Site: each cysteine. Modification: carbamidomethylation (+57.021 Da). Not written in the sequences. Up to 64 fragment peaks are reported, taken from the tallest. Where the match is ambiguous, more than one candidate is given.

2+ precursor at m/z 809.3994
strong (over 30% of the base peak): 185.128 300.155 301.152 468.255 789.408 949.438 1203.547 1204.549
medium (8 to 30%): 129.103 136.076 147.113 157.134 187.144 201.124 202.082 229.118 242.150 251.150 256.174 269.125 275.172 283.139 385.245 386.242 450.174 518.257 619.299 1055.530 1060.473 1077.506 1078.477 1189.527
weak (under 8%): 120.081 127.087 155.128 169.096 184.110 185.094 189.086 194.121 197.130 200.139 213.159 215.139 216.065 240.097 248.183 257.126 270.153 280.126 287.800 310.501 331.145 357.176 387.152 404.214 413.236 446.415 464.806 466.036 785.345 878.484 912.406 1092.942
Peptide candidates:
  ALDLQQCGLTNEGAK (99%)
Formula: C66H112N20O25S; Calculated monoisotopic mass: 1616.7828 Da; Mass error: +0.9 ppm; Explained intensity: 53%; Bond coverage: 11 of 14; Protein: Centrosomal protein of 78 kDa (CEP78, Q5JTW2); Species: Homo sapiens; Order taken from the database: A1-L2, G8-L9, G13-A14
Explained peaks:
- 129.103: y1-H2O
- 147.113: y1
- 157.134: a2
- 185.128: b2
- 187.144: internal LT-CO
- 197.130: internal LT-H2O
- 200.139: y2-H2O
- 201.124: y2-NH3
- 215.139: internal LT
- 229.118: internal LD
- 242.150: internal LQ
- 257.126: internal QQ
- 275.172: y3
- 300.155: b3
- 331.145: internal CGL
- 357.176: internal DLQ
- 385.245: a4
- 404.214: y4
- 413.236: b4
- 518.257: y5
- 619.299: y6
- 789.408: y8
- 949.438: y9
- 1060.473: y10-NH3
- 1077.506: y10

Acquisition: The sample originates from Homo sapiens. Sample conditions: material: cultured cells; fraction: HILIC fraction 11. Enzyme used for proteolysis: trypsin. Ion dissociation was performed by HCD.